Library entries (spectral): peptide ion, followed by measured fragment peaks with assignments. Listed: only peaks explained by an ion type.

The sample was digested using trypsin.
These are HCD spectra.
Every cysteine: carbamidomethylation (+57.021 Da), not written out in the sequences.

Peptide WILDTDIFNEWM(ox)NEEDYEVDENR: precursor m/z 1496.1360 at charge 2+
120.080 5 imm F
159.092 20 imm W
175.119 20 y1+
217.082 5 internal-DT
229.118 8 internal-LD
272.134 6 y2-NH3+
272.175 100 a2+
289.161 31 y2+
300.171 69 b2+
314.097 5 internal-DTD-H2O
330.166 22 internal-LDT
332.108 21 internal-DTD
342.203 7 internal-ILD
400.193 5 y3-H2O+
401.178 5 y3-NH3+
418.203 45 y3+
445.192 41 internal-LDTD
528.281 9 b4+
533.231 84 y4+
629.329 7 b5+
632.299 52 y5+
726.342 7 b6-H2O+
744.356 31 b6+
761.339 46 y6+
924.406 53 y7+
1039.428 25 y8+
1168.475 33 y9+
1247.587 5 b10+
1297.513 20 y10+
1411.557 39 y11+
1558.593 16 y12+
1680.681 9 y13-CH4SO+
1744.667 20 y13+
1923.770 6 y15-CH4SO+
1987.739 5 y15+
Reliability: near certain, 99%